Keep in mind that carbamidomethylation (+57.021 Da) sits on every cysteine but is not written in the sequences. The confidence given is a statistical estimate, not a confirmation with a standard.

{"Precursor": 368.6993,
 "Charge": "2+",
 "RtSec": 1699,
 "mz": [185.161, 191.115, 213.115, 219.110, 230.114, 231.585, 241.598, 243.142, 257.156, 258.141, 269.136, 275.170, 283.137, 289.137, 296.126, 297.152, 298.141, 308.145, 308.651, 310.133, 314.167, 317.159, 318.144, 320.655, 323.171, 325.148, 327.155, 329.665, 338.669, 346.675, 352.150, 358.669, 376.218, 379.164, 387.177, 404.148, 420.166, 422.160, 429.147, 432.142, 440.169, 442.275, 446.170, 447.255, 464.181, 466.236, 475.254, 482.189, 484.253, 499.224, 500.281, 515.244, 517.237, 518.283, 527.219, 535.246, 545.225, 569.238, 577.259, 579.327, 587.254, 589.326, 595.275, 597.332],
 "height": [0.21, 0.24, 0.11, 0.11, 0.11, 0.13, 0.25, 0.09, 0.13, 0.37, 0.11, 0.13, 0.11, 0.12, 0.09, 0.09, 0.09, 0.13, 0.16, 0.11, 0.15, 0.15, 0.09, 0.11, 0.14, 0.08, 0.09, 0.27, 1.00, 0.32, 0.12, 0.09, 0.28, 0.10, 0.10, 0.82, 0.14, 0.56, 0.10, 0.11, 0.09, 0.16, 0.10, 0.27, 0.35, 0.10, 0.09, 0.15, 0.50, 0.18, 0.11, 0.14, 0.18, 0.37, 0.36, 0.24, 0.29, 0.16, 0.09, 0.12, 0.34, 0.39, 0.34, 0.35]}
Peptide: FAAATQK
Assignment confidence: 0.99
Modified residues: none | Chemical formula: C33H53N9O10 | Precursor error: -10.2 ppm | Share of listed intensity explained: 17% | Bond coverage: 5 of 6 | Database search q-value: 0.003 | From protein: Phage particle protein (gp48, A9J7E5) | Protein's organism: Pseudomonas phage | Cleavage: one end was not made by the enzyme
Peak identities: y2 at 275.170; y3 at 376.218; y4 at 447.255; y5 at 518.283; y6 at 589.326; b2 at 219.110; y2-NH3 at 258.141; y5-H2O at 500.281; a2 at 191.115

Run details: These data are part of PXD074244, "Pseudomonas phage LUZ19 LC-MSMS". The sample derives from Pseudomonas phage LUZ19. The digest was prepared with trypsin. Source instrument: impact II.